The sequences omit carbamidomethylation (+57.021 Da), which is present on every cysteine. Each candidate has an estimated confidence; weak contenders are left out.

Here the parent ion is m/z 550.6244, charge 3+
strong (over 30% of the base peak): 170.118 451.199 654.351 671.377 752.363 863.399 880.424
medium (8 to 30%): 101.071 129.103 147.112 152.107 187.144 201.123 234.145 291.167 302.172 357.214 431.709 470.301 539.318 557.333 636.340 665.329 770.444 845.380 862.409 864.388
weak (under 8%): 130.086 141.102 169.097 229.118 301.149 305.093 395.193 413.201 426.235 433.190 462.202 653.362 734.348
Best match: KLDLSNVQSK[hydroxyisobutyryl]CGSK [fairly high]
Modified residues: hydroxyisobutyrylation on K10
Calculated mass: 1648.8454 Da
Mass error: +3.6 ppm
Bond coverage: 11 of 13
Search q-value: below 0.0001
Measured neutral mass: 1648.851 Da
Stretches of unproven order: K1-D3
Peak assignments: y6 (752.363), b6 (671.377), y4 (451.199), y7-NH3 (863.399), b6-NH3 (654.351), y7 (880.424), y1-H2O (129.103), y5 (665.329), y3 (291.167), b4 (470.301), y7-H2O (862.409), b7 (770.444), internal SK[hydroxyisobutyryl] (302.172), b5 (557.333), imm(Q) (101.071), y1 (147.112), b3 (357.214), b5-H2O (539.318), y2 (234.145), y7-H2O²⁺ (431.709), internal LS (201.123), y6-H2O (734.348), b6-H2O (653.362), y1-NH3 (130.086), internal LD (229.118), internal CGS (305.093), internal SNV (301.149), internal SK[hydroxyisobutyryl]C (462.202), y4-H2O (433.190)

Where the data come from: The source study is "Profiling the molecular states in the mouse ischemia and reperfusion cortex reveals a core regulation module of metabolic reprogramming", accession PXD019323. Sampled organism(s): Mus musculus. The digesting enzyme was trypsin. Spectra were recorded on Q Exactive Plus using HCD fragmentation.